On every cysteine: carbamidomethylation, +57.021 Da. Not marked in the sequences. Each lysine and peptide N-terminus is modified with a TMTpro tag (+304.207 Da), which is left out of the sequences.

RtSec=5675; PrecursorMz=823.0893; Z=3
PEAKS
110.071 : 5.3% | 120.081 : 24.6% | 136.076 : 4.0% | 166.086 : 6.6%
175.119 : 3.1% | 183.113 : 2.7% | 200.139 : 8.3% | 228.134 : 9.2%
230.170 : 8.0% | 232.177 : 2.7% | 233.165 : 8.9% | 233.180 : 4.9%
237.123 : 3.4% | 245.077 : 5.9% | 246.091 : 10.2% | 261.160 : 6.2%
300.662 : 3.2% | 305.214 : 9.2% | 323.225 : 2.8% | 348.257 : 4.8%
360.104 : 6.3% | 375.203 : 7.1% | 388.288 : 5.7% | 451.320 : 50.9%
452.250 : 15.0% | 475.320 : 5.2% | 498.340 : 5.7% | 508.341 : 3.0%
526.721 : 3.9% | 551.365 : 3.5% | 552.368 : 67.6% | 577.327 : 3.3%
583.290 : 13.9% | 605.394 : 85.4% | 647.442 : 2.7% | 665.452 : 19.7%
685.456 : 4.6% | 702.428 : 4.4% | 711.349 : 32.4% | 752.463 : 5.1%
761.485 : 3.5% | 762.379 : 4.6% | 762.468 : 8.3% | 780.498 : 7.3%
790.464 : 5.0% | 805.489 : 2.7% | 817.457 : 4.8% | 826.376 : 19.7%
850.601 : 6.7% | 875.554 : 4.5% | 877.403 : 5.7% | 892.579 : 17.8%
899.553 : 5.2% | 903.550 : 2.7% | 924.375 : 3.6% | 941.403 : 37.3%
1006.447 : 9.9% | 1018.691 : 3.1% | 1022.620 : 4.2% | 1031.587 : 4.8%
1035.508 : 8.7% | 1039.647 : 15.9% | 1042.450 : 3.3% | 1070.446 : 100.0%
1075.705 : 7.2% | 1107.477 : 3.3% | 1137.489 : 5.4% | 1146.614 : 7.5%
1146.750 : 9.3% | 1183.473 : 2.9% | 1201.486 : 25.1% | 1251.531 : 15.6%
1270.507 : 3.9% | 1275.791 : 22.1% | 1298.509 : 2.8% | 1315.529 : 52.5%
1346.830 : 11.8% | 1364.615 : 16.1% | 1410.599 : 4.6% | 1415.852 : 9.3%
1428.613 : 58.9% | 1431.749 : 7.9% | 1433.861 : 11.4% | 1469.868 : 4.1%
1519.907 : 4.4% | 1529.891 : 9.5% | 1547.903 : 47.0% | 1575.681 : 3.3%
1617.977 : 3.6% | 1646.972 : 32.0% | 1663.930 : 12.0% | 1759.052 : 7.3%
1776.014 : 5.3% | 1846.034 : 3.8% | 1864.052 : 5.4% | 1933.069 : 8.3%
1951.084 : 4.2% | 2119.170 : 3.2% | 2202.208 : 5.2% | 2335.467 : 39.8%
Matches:
* M[+15.9949]MQDDEMNIFINLTK: 95%
PTMs: oxidation on M1
Monoisotopic mass: 2466.2454 Da
Error: +0.3 ppm
Matched intensity: 58%
Bond coverage: 13 of 14
Protein: Dual specificity calcium/calmodulin-dependent 3',5'-cyclic nucleotide phosphodiesterase 1B (Pde1b, Q01066)
Organism: Rattus norvegicus
Observed mass: 2466.246 Da
Marked peaks:
F immonium 120.081
internal NI-CO 200.139
internal NI 228.134
internal IF-CO 233.165
internal DE 245.077
internal MN 246.091
internal IF 261.160
cleaved tag 305.214
internal DDE 360.104
internal NIF 375.203
y1 451.320
b1 452.250
y2 552.368
b2 583.290
y3-H2O 647.442
y3 665.452
b3 711.349
y4-H2O 761.485
b4-CH4SO 762.379
y4-NH3 762.468
b4 826.376
y5-NH3 875.554
b5-CH4SO 877.403
y5 892.579
b5-NH3 924.375
b5 941.403
b6-CH4SO 1006.447
y6-NH3 1022.620
y6 1039.647
a6 1042.450
b6 1070.446
b7-CH4SO 1137.489
b7-H2O 1183.473
b7 1201.486
b8-CH4SO 1251.531
b8-NH3 1298.509
b8 1315.529
b9-CH4SO 1364.615
b9-H2O 1410.599
b9 1428.613
b10 1575.681

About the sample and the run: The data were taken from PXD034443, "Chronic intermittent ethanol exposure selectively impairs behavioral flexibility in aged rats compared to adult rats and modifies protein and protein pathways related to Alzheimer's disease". The sample was obtained from Rattus norvegicus. Conditions of this sample: material: hippocampus; time: aged (70 weeks old at start); tmt mix: ethanol gavage and water gavage rats; fraction: 4. Digestion: trypsin. Instrument | Q Exactive HF.